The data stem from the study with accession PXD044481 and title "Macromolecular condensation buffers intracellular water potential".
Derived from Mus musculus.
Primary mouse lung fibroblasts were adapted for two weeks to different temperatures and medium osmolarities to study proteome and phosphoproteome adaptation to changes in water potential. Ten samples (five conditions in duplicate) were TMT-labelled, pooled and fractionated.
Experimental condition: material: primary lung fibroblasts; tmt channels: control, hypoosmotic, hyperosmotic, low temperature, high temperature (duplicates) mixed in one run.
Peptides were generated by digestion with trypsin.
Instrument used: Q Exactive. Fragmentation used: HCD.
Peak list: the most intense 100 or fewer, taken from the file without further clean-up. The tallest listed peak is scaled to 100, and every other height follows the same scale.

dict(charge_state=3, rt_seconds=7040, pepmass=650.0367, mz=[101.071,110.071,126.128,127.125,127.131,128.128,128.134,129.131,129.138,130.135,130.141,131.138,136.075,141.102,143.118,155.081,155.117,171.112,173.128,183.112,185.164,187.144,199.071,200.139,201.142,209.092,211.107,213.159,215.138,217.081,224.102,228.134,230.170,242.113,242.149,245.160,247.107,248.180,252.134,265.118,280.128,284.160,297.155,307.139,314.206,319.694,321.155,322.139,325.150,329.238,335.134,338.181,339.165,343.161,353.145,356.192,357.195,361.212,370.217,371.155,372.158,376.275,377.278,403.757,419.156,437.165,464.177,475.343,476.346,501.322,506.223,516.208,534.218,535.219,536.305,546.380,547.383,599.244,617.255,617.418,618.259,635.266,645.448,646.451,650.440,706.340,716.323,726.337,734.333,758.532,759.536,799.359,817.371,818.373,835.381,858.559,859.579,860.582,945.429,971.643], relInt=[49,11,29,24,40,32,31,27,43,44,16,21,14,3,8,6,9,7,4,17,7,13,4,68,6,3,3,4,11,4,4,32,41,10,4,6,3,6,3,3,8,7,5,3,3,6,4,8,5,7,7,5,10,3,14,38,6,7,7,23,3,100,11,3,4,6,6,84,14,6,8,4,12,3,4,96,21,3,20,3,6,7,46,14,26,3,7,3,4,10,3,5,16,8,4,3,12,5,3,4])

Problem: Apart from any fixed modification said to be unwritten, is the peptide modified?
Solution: Yep: a TMT 6/10/11-plex tag on K16.

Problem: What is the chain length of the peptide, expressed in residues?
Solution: Number of residues: 16.

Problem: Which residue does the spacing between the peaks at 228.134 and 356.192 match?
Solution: The gap equals 128.058 and corresponds to glutamine (Q), which has a residue mass of 128.059.

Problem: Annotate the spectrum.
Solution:
  376.275 y1+
  546.380 y3+
  475.343 y2+
  200.139 a2+
  101.071 immonium Q
  645.448 y4+
  130.135 tag reporter
  129.138 tag reporter
  230.170 tag ion
  127.131 tag reporter
  356.192 b3+
  128.128 tag reporter
  228.134 b2+
  128.134 tag reporter
  126.128 tag reporter
  129.131 tag reporter
  127.125 tag reporter
  371.155 PGSE internal
  547.383 y3+ isotope
  131.138 tag reporter
  130.141 tag reporter
  476.346 y2+ isotope
  136.075 immonium Y
  646.451 y4+ isotope
  187.144 TL-CO internal
  859.579 y6+
  534.218 PGSEY internal
  215.138 TL internal
  377.278 y1+ isotope
  339.165 b3-NH3+
  758.532 y5+
  242.113 PGS internal
  143.118 VA-CO internal
  635.266 PGSEYT internal
  185.164 LV-CO internal
  171.112 VA internal
  155.081 PG internal
  437.165 GSEY internal
  201.142 a2+ isotope
  357.195 b3+ isotope
  338.181 b3-H2O+
  860.582 y6+ isotope
  213.159 LV internal
  224.102 PGS-H2O internal
  242.149 LQ internal
  217.081 SE internal
  199.071 SE-H2O internal
  759.536 y5+ isotope
  314.206 VTL internal
  372.158 PGSE internal isotope
  265.118 YT internal
  726.337 b7+
  211.107 b2-NH3+
  535.219 PGSEY internal isotope
  247.107 YT-H2O internal

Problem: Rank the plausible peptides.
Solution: NLQPGSEYTVTLVAVK[TMT6plex]
Probability correct: 99%

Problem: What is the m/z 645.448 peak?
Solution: m/z 645.448 is identified as y4+, representing the last 4 residues (VAVK), charge 1+.

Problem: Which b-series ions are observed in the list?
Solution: b2, b3 and b7.